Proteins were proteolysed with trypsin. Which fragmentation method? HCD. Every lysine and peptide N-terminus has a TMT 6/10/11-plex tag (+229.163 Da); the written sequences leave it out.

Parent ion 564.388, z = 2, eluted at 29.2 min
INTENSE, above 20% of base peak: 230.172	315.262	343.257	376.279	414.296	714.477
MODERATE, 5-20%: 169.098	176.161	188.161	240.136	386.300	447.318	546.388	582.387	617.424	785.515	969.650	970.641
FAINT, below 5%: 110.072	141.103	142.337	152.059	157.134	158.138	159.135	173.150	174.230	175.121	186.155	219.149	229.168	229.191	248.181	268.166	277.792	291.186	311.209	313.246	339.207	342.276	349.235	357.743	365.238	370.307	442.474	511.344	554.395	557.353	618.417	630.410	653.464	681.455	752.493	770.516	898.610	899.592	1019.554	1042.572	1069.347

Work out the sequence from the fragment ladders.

The precursor at m/z 564.388 with charge 2+ has a neutral mass of 1126.761 Da.

For the y series, read from the C-terminus and start from water plus a proton (19.018):
y1 376.279: +357.261 = K(+229.16)
y2 447.318: +71.039 = A
y3 546.388: +99.070 = V
y4 617.424: +71.036 = A
y5 714.477: +97.053 = P
y6 785.515: +71.038 = A
Delta mass, final y ion to intact peptide (MH+): 342.25 = L/I with the terminal +229.16

Beginning at a proton (1.007), read the b ions from the N-terminus:
b1 343.257: +342.250 = L/I with the terminal +229.16
b2 414.296: +71.039 = A
b3 511.344: +97.048 = P
b4 582.387: +71.043 = A
b5 681.455: +99.068 = V
b6 752.493: +71.038 = A
The last b ion falls 357.27 short of MH+ minus water, which corresponds to K(+229.16)

The peptide that matches is IAPAVAK, with a calculated mass of 1126.748 Da. The masses do not tell L from I, so that choice is not read from the ladders.

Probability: 99%
Annotation: 230.17 cleaved tag, 343.26 b1, 714.48 y5, 414.30 b2, 315.26 a1, 376.28 y1, 447.32 y2, 785.52 y6, 169.10 internal-AP, 546.39 y3, 582.39 b4, 617.42 y4, 386.30 a2, 240.14 internal-APA, 268.17 internal-PAV, 141.10 internal-AP-CO, 681.46 b5, 339.21 internal-APAV, 554.40 a4, 752.49 b6, 511.34 b3, 653.46 a5, 357.74 y5(2+)